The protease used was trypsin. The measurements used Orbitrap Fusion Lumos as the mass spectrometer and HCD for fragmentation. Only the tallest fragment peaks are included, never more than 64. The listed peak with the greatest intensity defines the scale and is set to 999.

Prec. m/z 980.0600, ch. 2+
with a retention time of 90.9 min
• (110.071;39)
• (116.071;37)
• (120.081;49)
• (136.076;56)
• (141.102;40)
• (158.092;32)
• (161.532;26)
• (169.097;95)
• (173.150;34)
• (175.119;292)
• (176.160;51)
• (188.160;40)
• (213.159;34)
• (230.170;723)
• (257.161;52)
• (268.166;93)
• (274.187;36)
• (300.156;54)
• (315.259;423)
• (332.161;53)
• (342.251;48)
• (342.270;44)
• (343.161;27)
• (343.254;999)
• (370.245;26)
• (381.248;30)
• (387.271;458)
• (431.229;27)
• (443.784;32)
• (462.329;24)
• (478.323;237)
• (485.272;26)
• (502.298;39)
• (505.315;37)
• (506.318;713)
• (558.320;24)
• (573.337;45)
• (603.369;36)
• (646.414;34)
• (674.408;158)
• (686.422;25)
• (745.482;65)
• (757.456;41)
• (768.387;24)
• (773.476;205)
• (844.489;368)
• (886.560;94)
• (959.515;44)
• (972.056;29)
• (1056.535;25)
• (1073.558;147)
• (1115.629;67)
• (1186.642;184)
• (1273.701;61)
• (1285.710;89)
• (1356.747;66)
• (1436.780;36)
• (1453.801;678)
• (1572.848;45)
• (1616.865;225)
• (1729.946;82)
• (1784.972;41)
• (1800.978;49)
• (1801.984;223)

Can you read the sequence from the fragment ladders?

The neutral mass of the precursor (m/z 980.0600, 2+) is 1958.105 Da.

y ions, from the C-terminus, starting at water plus a proton (19.018):
y1 175.119: +156.101 = R
y2 274.187: +99.068 = V
y3 387.271: +113.084 = L/I
y4 502.298: +115.027 = D
y5 573.337: +71.039 = A
y6 686.422: +113.085 = L/I
y7 757.456: +71.034 = A
y8 844.489: +87.033 = S
y9 959.515: +115.026 = D
y10 1073.558: +114.043 = N
y11 1186.642: +113.084 = L/I
y12 1285.710: +99.068 = V
y13 1356.747: +71.037 = A
y14 1453.801: +97.054 = P
y15 1616.865: +163.064 = Y
What is left from the last y ion to MH+: 342.25 = L/I with the terminal +229.16

b series, read from the N-terminus, beginning at a proton (1.007):
b1 343.254: +342.247 = L/I with the terminal +229.16
b2 506.318: +163.064 = Y
b3 603.369: +97.051 = P
b4 674.408: +71.039 = A
b5 773.476: +99.068 = V
b6 886.560: +113.084 = L/I
b8 1115.629: +229.069 = tentatively D + N, order unknown
b10 1273.701: +158.072 = tentatively A + S, or G + T, order unknown
b 1572.848: +299.147 = tentatively L/I + W, order unknown
MH+ minus water minus the last b ion: 368.25 = an unassigned stretch

We match the spectrum to (tmt)-LYPAVINDSAIADLVR, calculated mass 1958.104 Da. The mass differences alone cannot distinguish L from I.

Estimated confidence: 0.99
Fragment ions: Y immonium at 136.08, int. PA-CO at 141.10, y1-NH3 at 158.09, int. PA at 169.10, y1 at 175.12, int. VI at 213.16, whole tag at 230.17, y2-NH3 at 257.16, int. PAV at 268.17, y2 at 274.19, int. IAD at 300.16, a1 at 315.26, int. YPA at 332.16, int. IND at 343.16, b1 at 343.25, y3-NH3 at 370.25, int. PAVI at 381.25, y3 at 387.27, int. YPAV at 431.23, a2 at 478.32, y4-NH3 at 485.27, y4 at 502.30, b2 at 506.32, y5 at 573.34, b3 at 603.37, a4 at 646.41, b4 at 674.41, y6 at 686.42, a5 at 745.48, y7 at 757.46, b5 at 773.48, y8 at 844.49, b6 at 886.56, y9 at 959.52, y10-NH3 at 1056.54, y10 at 1073.56, b8 at 1115.63, y11 at 1186.64, b10 at 1273.70, y12 at 1285.71, y13 at 1356.75, y14-NH3 at 1436.78, y14 at 1453.80, b13 at 1572.85, y15 at 1616.87